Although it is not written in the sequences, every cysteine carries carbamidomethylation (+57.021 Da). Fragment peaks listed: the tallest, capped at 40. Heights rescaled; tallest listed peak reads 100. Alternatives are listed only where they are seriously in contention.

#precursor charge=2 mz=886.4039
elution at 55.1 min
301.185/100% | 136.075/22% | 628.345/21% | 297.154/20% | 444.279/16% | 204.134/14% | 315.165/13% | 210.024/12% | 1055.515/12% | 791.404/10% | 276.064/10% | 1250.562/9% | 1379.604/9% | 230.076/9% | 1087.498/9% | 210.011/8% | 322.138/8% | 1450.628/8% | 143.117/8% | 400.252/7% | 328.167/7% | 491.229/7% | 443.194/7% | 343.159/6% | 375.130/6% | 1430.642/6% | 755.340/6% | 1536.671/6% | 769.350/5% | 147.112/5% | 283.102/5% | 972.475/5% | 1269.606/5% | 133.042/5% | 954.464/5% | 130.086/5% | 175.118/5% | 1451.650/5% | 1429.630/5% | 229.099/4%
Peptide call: GDGICDVTYYPMVPGK - 0.99
Calculated monoisotopic mass: 1770.7957 Da
Matched intensity: 65%
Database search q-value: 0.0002
Source protein: Filamin-A-like (LOC116305872, A0A6P8IWE9)
Stretches of unproven order: G1-G3, D6-V7, P11-M12
Matched peaks: y3 (301.185), imm Y (136.075), y6 (628.345), y2 (204.134), a4 (315.165), y9 (1055.515), y7 (791.404), CD internal (276.064), b3 (230.076), y4 (400.252), PMV internal (328.167), YPMV internal (491.229), b4 (343.159), CDV internal (375.130), y12 isotope (1430.642), y1 (147.112), y11 (1269.606), imm C(cam) (133.042), y8 (954.464), y1-NH3 (130.086), y12 (1429.630), PM internal (229.099)

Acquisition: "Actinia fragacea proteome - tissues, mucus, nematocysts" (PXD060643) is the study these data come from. Organism: Actinia fragacea. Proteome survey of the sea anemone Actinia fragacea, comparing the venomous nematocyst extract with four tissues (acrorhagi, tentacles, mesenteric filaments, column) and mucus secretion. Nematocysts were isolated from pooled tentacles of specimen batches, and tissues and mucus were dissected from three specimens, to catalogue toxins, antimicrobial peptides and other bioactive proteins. Recorded for this sample: extract: SDT buffer protein extract, trypsin digest. Proteolytic enzyme: trypsin. Run on Q Exactive HF.